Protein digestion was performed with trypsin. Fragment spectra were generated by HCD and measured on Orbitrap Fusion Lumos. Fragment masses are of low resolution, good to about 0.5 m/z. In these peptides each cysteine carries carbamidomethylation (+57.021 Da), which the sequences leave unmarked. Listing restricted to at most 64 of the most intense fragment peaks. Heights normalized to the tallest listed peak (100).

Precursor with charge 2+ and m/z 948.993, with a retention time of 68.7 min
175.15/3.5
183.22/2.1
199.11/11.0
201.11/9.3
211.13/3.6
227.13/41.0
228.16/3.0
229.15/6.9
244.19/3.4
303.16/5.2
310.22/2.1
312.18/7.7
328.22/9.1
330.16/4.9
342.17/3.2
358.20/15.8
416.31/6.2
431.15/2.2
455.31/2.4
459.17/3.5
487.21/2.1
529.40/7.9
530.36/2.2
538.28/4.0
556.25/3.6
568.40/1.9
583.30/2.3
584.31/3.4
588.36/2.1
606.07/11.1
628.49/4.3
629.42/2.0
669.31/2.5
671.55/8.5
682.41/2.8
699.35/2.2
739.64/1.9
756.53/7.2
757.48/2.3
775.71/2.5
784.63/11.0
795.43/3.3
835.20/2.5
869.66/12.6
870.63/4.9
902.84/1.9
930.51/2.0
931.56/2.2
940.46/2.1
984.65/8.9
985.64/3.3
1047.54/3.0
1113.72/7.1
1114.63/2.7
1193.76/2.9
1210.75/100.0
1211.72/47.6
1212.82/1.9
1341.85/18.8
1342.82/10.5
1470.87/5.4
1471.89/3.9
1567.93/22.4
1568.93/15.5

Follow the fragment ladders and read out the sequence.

Precursor record: m/z 948.993 | charge 2+ | neutral mass 1895.971 Da.

y series, reading in from the C-terminus, initial value water plus a proton (19.018):
y1 175.15: +156.13 = R
y2 303.16: +128.01 = K/Q
y3 416.31: +113.15 = L/I
y4 529.40: +113.09 = L/I
y5 628.49: +99.09 = V
y6 756.53: +128.04 = K/Q
y7 869.66: +113.13 = L/I
y8 984.65: +114.99 = D
y9 1113.72: +129.07 = E
y10 1210.75: +97.03 = P
y11 1341.85: +131.10 = M
y12 1470.87: +129.02 = E
y13 1567.93: +97.06 = P
MH+ - last y ion: 329.05 = a stretch that the mass alone does not identify

From a start of one proton (1.007), the b ions read from the N-terminal end:
b2 229.15: +228.14 = a gap consistent with D + L/I, or E + V, or M + P, or N + N
b3 330.16: +101.01 = T
b5 556.25: +226.09 = a gap consistent with E + P, or L/I + L/I

Sequence with mass gaps: {228.14}TPEMPEDL(K/Q)VLL(K/Q)R. Mass does not tell L from I, so L stands for either.

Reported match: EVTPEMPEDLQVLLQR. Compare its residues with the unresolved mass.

228.14 Da is EV, whose residues add up to 228.111.
Peptide mass: 1895.966 Da (calculated).

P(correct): 99%
Ions assigned:
y1 175.15
y2 303.16
y3 416.31
y4 529.40
y5 628.49
y6 756.53
y7 869.66
y8 984.65
y9 1113.72
y10 1210.75
y10^2+ 606.07
y11 1341.85
y11^2+ 671.55
y12 1470.87
y13 1567.93
y13^2+ 784.63
y14^2+ 835.20
b2 229.15
b3 330.16
b5 556.25
y10-NH3 1193.76
b2-H2O 211.13
b3-H2O 312.18
b5-H2O 538.28
b6-H2O 669.31
a2 201.11
y4 isotope 530.36
y5 isotope 629.42
y6 isotope 757.48
y7 isotope 870.63
y8 isotope 985.64
y9 isotope 1114.63
y10 isotope 1211.72
y11 isotope 1342.82
y12 isotope 1471.89
y13 isotope 1568.93